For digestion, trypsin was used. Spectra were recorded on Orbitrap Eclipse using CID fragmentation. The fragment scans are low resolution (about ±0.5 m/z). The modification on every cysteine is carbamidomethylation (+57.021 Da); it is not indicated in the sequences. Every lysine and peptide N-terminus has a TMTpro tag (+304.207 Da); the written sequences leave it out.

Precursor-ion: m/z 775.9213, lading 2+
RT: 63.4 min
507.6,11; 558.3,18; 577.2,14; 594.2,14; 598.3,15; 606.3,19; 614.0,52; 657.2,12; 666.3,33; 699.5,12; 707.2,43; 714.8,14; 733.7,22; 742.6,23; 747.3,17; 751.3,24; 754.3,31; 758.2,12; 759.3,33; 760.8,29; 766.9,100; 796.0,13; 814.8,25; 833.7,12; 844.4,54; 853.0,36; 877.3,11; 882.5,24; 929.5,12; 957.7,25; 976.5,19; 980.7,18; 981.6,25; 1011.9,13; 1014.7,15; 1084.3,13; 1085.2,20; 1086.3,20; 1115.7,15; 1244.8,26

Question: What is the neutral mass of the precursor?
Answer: 1549.828 Da. Working: subtract the proton mass 1.00728 from the m/z, then multiply by 2.

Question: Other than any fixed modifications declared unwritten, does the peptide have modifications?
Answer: Negative.

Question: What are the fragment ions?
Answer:
- y6, 594.2
- y7 +L, 707.2
- y9 +AV, 877.3
- y10 +V, 976.5
- b6, 844.4
- b7 +L, 957.7
- b8 +G, 1014.7
- b9 +T, 1115.7
- b10 +E, 1244.8
- y6-NH3, 577.2
- b3-NH3, 558.3
- prec-H2O++, 766.9

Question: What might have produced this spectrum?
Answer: QAAVAVLGTESNS (very strong, 99%)

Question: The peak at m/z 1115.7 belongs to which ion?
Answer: Peak at m/z 1115.7, assigned b9: the first 9 residues (QAAVAVLGT), charge 1+.